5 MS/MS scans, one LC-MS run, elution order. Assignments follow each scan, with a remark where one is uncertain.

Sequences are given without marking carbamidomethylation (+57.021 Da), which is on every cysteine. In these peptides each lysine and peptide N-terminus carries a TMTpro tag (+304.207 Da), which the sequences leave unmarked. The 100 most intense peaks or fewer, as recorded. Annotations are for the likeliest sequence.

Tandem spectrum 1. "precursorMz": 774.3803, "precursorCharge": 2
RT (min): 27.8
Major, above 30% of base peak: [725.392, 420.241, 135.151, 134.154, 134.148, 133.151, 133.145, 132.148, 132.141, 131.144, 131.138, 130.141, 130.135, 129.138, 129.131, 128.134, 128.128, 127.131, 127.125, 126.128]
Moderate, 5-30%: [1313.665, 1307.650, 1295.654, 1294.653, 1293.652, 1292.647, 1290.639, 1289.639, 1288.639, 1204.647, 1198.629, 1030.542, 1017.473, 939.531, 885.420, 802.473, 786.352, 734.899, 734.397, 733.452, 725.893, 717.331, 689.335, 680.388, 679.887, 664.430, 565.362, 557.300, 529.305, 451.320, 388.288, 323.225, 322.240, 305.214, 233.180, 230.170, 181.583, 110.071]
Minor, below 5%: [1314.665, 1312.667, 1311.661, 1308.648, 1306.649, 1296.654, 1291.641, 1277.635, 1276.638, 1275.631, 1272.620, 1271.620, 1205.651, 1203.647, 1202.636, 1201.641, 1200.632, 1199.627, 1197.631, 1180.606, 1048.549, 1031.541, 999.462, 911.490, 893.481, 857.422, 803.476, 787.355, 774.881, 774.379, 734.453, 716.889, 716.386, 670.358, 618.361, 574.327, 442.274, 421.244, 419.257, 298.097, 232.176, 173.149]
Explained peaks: 451.320 is y1, 565.362 is y2, 664.430 is y3, 420.241 is b1, 557.300 is b2, 717.331 is b3, 733.452 is y4-H3PO4, 893.481 is y5-H3PO4, 1030.542 is y6-H3PO4, 786.352 is b4-H3PO4, 885.420 is b5-H3PO4, 999.462 is b6-H3PO4, 529.305 is a2, 689.335 is a3, 725.392 is precursor-H3PO4²⁺, 774.379 is precursor²⁺, 110.071 is Imm-H, 305.214 is whole tag, 126.128 is reporter, 127.125 is reporter, 127.131 is reporter, 128.128 is reporter, 128.134 is reporter, 129.131 is reporter, 129.138 is reporter, 130.135 is reporter, 130.141 is reporter, 131.138 is reporter, 131.144 is reporter, 132.141 is reporter, 132.148 is reporter, 133.145 is reporter, 133.151 is reporter, 134.148 is reporter, 134.154 is reporter, 135.151 is reporter, 421.244 is b1 13C, 725.893 is precursor-H3PO4²⁺ 13C, 734.453 is y4-H3PO4 13C, 774.881 is precursor²⁺ 13C, 787.355 is b4-H3PO4 13C, 1031.541 is y6-H3PO4 13C
Candidate: DHCS[Phospho]VNK [near certain, 99%]
Elemental formula: C49[13C]14H105N14[15N]4O22PS | Precursor mass error: +0.0 ppm

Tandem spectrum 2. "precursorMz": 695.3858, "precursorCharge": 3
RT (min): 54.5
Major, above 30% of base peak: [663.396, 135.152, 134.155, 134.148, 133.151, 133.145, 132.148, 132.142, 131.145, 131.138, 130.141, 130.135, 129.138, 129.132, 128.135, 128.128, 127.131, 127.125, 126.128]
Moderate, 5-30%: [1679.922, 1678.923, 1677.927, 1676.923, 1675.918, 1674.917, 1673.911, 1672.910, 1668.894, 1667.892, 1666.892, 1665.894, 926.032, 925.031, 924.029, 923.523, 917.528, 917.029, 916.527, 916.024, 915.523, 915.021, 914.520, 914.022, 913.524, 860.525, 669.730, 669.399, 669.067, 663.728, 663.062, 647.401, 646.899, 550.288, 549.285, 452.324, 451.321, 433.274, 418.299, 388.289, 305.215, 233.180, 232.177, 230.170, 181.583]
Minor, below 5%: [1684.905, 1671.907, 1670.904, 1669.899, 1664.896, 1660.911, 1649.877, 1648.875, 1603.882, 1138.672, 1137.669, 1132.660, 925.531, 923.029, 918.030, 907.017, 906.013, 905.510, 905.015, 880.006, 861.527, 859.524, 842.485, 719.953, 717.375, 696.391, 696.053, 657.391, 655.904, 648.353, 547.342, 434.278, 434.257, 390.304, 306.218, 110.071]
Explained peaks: 451.321 is y1, 434.257 is b1, 549.285 is b2, 648.353 is b3, 717.375 is b4-H3PO4, 305.215 is whole tag, 126.128 is reporter, 127.125 is reporter, 127.131 is reporter, 128.128 is reporter, 128.135 is reporter, 129.132 is reporter, 129.138 is reporter, 130.135 is reporter, 130.141 is reporter, 131.138 is reporter, 131.145 is reporter, 132.142 is reporter, 132.148 is reporter, 133.145 is reporter, 133.151 is reporter, 134.148 is reporter, 134.155 is reporter, 135.152 is reporter, 306.218 is whole tag 13C, 452.324 is y1 13C, 550.288 is b2 13C
Candidate: EDVS[Phospho]VSAEKK [likely, 75%] or EDVSVS[Phospho]AEKK [long shot, 15%]

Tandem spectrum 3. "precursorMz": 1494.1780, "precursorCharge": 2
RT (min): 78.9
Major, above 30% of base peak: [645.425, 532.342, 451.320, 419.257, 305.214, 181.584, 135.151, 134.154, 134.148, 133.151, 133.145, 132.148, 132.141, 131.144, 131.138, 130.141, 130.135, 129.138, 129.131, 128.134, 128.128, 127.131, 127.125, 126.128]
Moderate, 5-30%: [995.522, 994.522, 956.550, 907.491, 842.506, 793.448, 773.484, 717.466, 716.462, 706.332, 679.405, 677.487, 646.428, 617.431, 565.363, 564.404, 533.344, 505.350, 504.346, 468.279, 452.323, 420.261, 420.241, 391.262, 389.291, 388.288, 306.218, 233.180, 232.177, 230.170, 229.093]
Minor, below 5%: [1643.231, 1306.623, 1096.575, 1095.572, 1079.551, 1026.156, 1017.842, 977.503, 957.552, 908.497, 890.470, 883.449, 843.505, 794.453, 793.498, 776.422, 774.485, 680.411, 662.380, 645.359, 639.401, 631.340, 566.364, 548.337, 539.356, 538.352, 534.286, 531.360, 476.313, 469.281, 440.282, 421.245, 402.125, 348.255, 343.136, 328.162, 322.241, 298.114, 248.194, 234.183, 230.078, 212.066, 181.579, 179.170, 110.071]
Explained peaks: 451.320 is y1, 565.363 is y2, 679.405 is y3, 793.448 is y4, 907.491 is y5, 994.522 is y6, 1095.572 is y7, 419.257 is b1, 532.342 is b2, 645.425 is b3, 716.462 is b4, 773.484 is b5, 548.337 is y2-NH3, 662.380 is y3-NH3, 776.422 is y4-NH3, 890.470 is y5-NH3, 977.503 is y6-NH3, 1306.623 is y9-NH3, 842.506 is b6-H3PO4, 956.550 is b7-H3PO4, 391.262 is a1, 504.346 is a2, 617.431 is a3, 229.093 is int(NN), 343.136 is int(NNN), 305.214 is whole tag, 126.128 is reporter, 127.125 is reporter, 127.131 is reporter, 128.128 is reporter, 128.134 is reporter, 129.131 is reporter, 129.138 is reporter, 130.135 is reporter, 130.141 is reporter, 131.138 is reporter, 131.144 is reporter, 132.141 is reporter, 132.148 is reporter, 133.145 is reporter, 133.151 is reporter, 134.148 is reporter, 134.154 is reporter, 135.151 is reporter, 306.218 is whole tag 13C, 420.261 is b1 13C, 452.323 is y1 13C, 505.350 is a2 13C, 533.344 is b2 13C, 566.364 is y2 13C, 646.428 is b3 13C, 680.411 is y3 13C, 717.466 is b4 13C, 774.485 is b5 13C, 794.453 is y4 13C, 843.505 is b6-H3PO4 13C, 908.497 is y5 13C, 957.552 is b7-H3PO4 13C, 995.522 is y6 13C, 1096.575 is y7 13C
Candidate: NILAGS[Phospho]NTS[Phospho]NNNNNTSNNNNK [toss-up, 60%] or NILAGS[Phospho]NT[Phospho]SNNNNNTSNNNNK [long shot, 25%] or NILAGSNT[Phospho]S[Phospho]NNNNNTSNNNNK [long shot, 10%]

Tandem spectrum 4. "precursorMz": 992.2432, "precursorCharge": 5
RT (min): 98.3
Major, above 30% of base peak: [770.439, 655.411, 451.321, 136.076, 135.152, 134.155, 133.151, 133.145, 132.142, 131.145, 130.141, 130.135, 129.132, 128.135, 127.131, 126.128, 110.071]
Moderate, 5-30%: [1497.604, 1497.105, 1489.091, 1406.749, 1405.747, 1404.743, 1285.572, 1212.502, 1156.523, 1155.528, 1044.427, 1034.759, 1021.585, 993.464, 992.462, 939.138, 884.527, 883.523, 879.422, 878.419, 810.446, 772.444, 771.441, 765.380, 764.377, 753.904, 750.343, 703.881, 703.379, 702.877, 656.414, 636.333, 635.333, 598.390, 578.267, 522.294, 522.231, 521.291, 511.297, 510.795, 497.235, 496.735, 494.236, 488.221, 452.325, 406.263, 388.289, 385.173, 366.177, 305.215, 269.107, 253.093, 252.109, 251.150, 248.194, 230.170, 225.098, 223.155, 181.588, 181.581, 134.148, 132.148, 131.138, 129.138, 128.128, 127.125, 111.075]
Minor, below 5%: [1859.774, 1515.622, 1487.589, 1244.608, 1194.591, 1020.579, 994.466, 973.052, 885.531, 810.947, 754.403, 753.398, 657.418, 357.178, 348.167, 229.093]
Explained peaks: 451.321 is y1, 598.390 is y2, 655.411 is y3, 770.439 is y4, 883.523 is y5, 1020.579 is y6, 510.795 is y6²⁺, 1404.743 is y10, 702.877 is y10²⁺, 753.398 is y11²⁺, 406.263 is b1, 521.291 is b2, 635.333 is b3, 764.377 is b4, 878.419 is b5, 1155.528 is b7, 1487.589 is b21²⁺, 223.155 is int(HL-CO), 225.098 is int(DH-CO), 229.093 is int(NN), 251.150 is int(HL), 252.109 is int(HN), 253.093 is int(DH), 269.107 is int(MH), 357.178 is int(TPGT), 366.177 is int(DHL), 385.173 is int(PGTE), 522.231 is int(PGTEH), 110.071 is Imm-H, 136.076 is Imm-Y, 305.215 is whole tag, 126.128 is reporter, 127.125 is reporter, 127.131 is reporter, 128.128 is reporter, 128.135 is reporter, 129.132 is reporter, 129.138 is reporter, 130.135 is reporter, 130.141 is reporter, 131.138 is reporter, 131.145 is reporter, 132.142 is reporter, 132.148 is reporter, 133.145 is reporter, 133.151 is reporter, 134.148 is reporter, 134.155 is reporter, 135.152 is reporter, 111.075 is Imm-H 13C, 452.325 is y1 13C, 511.297 is y6²⁺ 13C, 522.294 is b2 13C, 636.333 is b3 13C, 656.414 is y3 13C, 657.418 is y3 13C2, 703.379 is y10²⁺ 13C, 703.881 is y10²⁺ 13C2, 753.904 is y11²⁺ 13C, 754.403 is y11²⁺ 13C2, 765.380 is b4 13C, 771.441 is y4 13C, 772.444 is y4 13C2, 879.422 is b5 13C, 884.527 is y5 13C, 885.531 is y5 13C2, 1156.523 is b7 13C, 1405.747 is y10 13C, 1406.749 is y10 13C2
Candidate: TDNENNYEDDNVMHNQS[Phospho]DYQYDHLLTPGTEHLDGFK [likely, 75%] or TDNENNYEDDNVMHNQSDY[Phospho]QYDHLLTPGTEHLDGFK [long shot, 10%] or TDNENNYEDDNVMHNQSDYQY[Phospho]DHLLTPGTEHLDGFK [long shot, 10%]

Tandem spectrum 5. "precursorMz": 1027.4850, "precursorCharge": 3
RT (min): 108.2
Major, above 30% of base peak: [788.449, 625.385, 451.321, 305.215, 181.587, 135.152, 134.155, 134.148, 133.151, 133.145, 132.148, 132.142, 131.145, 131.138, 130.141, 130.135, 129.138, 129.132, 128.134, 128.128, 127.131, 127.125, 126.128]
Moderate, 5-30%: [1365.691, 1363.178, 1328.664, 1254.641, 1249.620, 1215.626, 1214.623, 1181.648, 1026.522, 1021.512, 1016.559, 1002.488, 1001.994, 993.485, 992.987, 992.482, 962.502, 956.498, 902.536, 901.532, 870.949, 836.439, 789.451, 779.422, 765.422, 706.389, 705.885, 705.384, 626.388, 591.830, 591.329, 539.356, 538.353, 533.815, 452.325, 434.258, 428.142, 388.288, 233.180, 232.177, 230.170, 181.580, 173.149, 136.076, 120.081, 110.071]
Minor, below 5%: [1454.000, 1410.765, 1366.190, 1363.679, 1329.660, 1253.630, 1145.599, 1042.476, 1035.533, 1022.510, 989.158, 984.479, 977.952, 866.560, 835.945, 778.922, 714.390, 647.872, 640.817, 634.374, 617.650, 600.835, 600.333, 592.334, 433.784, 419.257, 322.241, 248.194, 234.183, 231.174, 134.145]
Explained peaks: 451.321 is y1, 538.353 is y2, 625.385 is y3, 788.449 is y4, 901.532 is y5, 1016.559 is y6, 1145.599 is y7, 434.258 is b1, 866.560 is b2, 433.784 is b2²⁺, 1214.623 is y8-H3PO4, 1328.664 is y9-H3PO4, 533.815 is b4-H3PO4²⁺, 1181.648 is b5-H3PO4, 591.329 is b5-H3PO4²⁺, 647.872 is b6-H3PO4²⁺, 705.384 is b7-H3PO4²⁺, 778.922 is b8-H3PO4²⁺, 835.945 is b9-H3PO4²⁺, 120.081 is Imm-F, 136.076 is Imm-Y, 305.215 is whole tag, 126.128 is reporter, 127.125 is reporter, 127.131 is reporter, 128.128 is reporter, 128.134 is reporter, 129.132 is reporter, 129.138 is reporter, 130.135 is reporter, 130.141 is reporter, 131.138 is reporter, 131.145 is reporter, 132.142 is reporter, 132.148 is reporter, 133.145 is reporter, 133.151 is reporter, 134.145 is reporter, 134.148 is reporter, 134.155 is reporter, 135.152 is reporter, 452.325 is y1 13C, 539.356 is y2 13C, 591.830 is b5-H3PO4²⁺ 13C, 592.334 is b5-H3PO4²⁺ 13C2, 626.388 is y3 13C, 705.885 is b7-H3PO4²⁺ 13C, 706.389 is b7-H3PO4²⁺ 13C2, 779.422 is b8-H3PO4²⁺ 13C, 789.451 is y4 13C, 902.536 is y5 13C, 1215.626 is y8-H3PO4 13C, 1329.660 is y9-H3PO4 13C
Candidate: EKMS[Phospho]DIDFNS[Phospho]EDIYSSK [near certain, 99%]
Elemental formula: C109[13C]21H207N23[15N]6O49P2S | Precursor mass error: +0.4 ppm

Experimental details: Taxonomy: Plasmodium falciparum 3D7. Sample conditions: strain: 3D7; material: schizonts; treatment: compound 2 for 2 h then washout for 15 min; extract: phosphopeptides (SMOAC TiO2 and Fe-NTA), high pH reversed-phase fraction; tmt mix: PKG-GFP control, pkg T695A and pkg T695E lines (rapamycin treated), 3 biological x 2 technical replicates; fraction: 4. enzyme=trypsin. Note that the data were acquired on Orbitrap Eclipse with HCD fragmentation.